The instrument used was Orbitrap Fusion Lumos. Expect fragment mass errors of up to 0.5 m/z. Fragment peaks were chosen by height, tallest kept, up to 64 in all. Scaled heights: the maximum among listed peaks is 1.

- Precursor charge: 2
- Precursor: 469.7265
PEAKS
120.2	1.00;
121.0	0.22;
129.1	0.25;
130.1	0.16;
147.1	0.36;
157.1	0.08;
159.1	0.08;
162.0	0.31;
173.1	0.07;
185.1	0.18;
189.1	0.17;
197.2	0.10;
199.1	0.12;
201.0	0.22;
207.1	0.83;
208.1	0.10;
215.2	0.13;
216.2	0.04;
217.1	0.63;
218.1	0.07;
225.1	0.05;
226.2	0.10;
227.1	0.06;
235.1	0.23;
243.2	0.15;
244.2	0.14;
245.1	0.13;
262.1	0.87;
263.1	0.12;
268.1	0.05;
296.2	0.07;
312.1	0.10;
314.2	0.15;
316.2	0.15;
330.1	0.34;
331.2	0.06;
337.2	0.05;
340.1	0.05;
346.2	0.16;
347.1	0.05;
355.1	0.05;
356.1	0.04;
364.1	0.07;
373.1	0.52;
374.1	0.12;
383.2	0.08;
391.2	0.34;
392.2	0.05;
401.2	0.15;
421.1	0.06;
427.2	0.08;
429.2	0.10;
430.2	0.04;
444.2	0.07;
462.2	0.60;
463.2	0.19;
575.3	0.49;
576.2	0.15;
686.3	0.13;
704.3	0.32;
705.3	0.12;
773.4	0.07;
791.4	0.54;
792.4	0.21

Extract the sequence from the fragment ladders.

Precursor m/z = 469.7265, charge = 2+, neutral mass = 937.438 Da.

y ions: C-terminus first, starting mass water plus a proton (19.018):
y? 189.1: +170.1 = maybe A + V, or G + L/I; order not shown
y? 462.2: +273.1 = maybe S + W; order not shown
y? 575.3: +113.1 = L/I
y? 704.3: +129.0 = E
y? 791.4: +87.1 = S
MH+ minus the last y ion: 147.0 = F

b ladder, starting at 1.007 for a proton, read from the N-terminus:
b? 235.1: +234.1 = unidentified residues
b? 364.1: +129.0 = E

These steps get as far as FSEL[273.1 Da][170.1 Da], leaving the gaps open. L = Leu or Ile.

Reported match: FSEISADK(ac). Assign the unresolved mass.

The gap of 273.1 is SAD, calculated 273.096.
The gap of 170.1 is K(ac), calculated 170.106.
Whole peptide: calculated 937.439 Da, measured 937.438.

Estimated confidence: 98%
Marked peaks:
ion	m/z
y1 +K(ac)	189.1
y4 +SAD	462.2
y5 +I	575.3
y6 +E	704.3
y7 +S	791.4
b2 +FS	235.1
b3 +E	364.1
y4-H2O	444.2
y6-H2O	686.3
y7-H2O	773.4
b2-H2O	217.1
b3-H2O	346.2
a2	207.1
y4 iso1	463.2
y5 iso1	576.2
y6 iso1	705.3
y7 iso1	792.4